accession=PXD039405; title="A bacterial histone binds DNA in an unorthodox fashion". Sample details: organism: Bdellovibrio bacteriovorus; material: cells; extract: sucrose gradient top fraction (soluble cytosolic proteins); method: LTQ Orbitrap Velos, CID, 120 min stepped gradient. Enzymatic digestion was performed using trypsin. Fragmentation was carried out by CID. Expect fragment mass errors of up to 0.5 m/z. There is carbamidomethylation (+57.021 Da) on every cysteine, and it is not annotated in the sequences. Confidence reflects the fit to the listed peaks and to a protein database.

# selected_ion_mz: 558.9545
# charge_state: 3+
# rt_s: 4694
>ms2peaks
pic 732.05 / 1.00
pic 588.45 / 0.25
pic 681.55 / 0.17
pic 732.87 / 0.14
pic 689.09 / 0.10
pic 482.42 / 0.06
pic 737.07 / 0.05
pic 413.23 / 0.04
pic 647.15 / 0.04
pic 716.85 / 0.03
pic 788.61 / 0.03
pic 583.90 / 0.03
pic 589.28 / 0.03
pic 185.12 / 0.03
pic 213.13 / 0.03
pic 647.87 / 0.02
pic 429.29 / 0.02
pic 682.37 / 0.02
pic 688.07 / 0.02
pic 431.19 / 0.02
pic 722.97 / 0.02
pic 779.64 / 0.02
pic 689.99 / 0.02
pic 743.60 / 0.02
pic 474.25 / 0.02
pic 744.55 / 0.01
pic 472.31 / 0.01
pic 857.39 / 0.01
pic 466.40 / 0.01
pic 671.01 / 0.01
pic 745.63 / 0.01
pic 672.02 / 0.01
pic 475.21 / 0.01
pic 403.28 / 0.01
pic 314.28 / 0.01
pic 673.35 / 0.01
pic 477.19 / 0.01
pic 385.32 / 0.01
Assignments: y10^2+ = 588.45, y11^2+ +W = 681.55, y12^2+ +T = 732.05, y13^2+ +I = 788.61, b2 +VI = 213.13, a2 = 185.12
Sequences that fit:
  VITWGETREEAIDR (almost certain, 99%)
PTMs: none
Formula: C72H115N21O25
Calculated mass: 1673.8373 Da
Precursor error: +2.6 ppm
Intensity explained: 63%
From protein: Acetyl-CoA carboxylase biotin carboxylase subunit (B9G79_00425, A0A1Z3N3U8)
Species: Bdellovibrio bacteriovorus
Neutral mass: 1673.842 Da
Order not shown by the fragments: G5-R14